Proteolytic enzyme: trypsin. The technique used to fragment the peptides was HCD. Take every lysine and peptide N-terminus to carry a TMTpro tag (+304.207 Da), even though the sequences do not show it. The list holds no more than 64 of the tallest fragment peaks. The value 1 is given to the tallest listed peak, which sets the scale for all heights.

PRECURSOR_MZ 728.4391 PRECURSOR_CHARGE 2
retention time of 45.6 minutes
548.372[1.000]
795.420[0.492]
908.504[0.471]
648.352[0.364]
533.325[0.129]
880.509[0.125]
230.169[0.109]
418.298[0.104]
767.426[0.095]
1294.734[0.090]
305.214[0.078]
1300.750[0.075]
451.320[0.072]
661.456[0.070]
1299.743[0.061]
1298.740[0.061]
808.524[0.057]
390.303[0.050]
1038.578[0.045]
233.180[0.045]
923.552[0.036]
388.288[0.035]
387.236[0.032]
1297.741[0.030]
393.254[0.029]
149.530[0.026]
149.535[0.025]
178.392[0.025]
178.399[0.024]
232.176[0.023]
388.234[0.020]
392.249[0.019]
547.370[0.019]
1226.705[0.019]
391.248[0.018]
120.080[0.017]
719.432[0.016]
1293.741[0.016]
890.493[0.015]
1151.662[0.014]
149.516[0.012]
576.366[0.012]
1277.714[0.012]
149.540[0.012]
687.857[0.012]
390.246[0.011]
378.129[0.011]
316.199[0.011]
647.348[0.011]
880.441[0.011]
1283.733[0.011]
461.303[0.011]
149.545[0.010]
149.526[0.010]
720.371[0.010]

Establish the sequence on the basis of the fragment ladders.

Precursor record: m/z 728.4391 | charge 2+ | neutral mass 1454.864 Da.

Beginning at water plus a proton (19.018), read the y ions from the C-terminus:
y1 451.320: +432.302 = K(+304.21)
y2 548.372: +97.052 = P
y3 661.456: +113.084 = L/I
y4 808.524: +147.068 = F
y5 923.552: +115.028 = D
y6 1038.578: +115.026 = D
Step from the last y ion to MH+: 417.29 = L/I with the terminal +304.21

For the b series, read from the N-terminus and start from a proton (1.007):
b1 418.298: +417.291 = L/I with the terminal +304.21
b2 533.325: +115.027 = D
b3 648.352: +115.027 = D
b4 795.420: +147.068 = F
b5 908.504: +113.084 = L/I
Whole peptide (MH+, less water) minus the last b ion: 529.36 = a gap that fits K(+304.21) + P (order open)

Calculated mass 1454.863 Da; matched peptide LDDFIPK. Caveat: nothing in these steps tells L from I.

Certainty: high, 99%
Identified fragments: 120.080 -> imm. F | 305.214 -> intact tag | 378.129 -> internal DDF | 390.303 -> a1 | 418.298 -> b1 | 451.320 -> y1 | 533.325 -> b2 | 548.372 -> y2 | 648.352 -> b3 | 661.456 -> y3 | 719.432 -> parent-H2O++ | 767.426 -> a4 | 795.420 -> b4 | 808.524 -> y4 | 880.509 -> a5 | 890.493 -> b5-H2O | 908.504 -> b5 | 923.552 -> y5 | 1038.578 -> y6